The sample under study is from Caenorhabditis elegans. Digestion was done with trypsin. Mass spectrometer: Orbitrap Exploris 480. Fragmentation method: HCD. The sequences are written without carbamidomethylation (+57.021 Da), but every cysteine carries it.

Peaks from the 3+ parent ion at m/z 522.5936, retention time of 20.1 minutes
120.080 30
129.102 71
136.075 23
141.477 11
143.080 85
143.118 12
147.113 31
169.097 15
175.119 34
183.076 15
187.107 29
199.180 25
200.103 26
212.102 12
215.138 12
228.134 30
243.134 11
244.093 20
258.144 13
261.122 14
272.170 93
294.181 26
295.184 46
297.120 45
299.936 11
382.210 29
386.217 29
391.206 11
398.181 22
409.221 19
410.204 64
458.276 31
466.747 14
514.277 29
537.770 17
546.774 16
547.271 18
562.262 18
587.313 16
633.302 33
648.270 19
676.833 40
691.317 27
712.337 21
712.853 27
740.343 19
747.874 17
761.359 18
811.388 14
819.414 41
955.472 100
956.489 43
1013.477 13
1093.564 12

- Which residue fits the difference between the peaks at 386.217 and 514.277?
  Gap of 128.060 observed, consistent with residue mass 128.059 for glutamine (Q).

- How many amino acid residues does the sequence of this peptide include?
  A total of 14 residues.

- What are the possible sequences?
  AAAPYHPNMVQPNR 99%

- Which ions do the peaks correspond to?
  136.075,Imm-Y
143.080,b2
175.119,y1
386.217,y3
398.181,int PYH
514.277,y4
546.774,y9^2
676.833,y11^2
712.337,y12^2
747.874,y13^2
955.472,y8

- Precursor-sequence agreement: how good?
  The theoretical m/z is 522.5929, which gives an error of +1.3 ppm.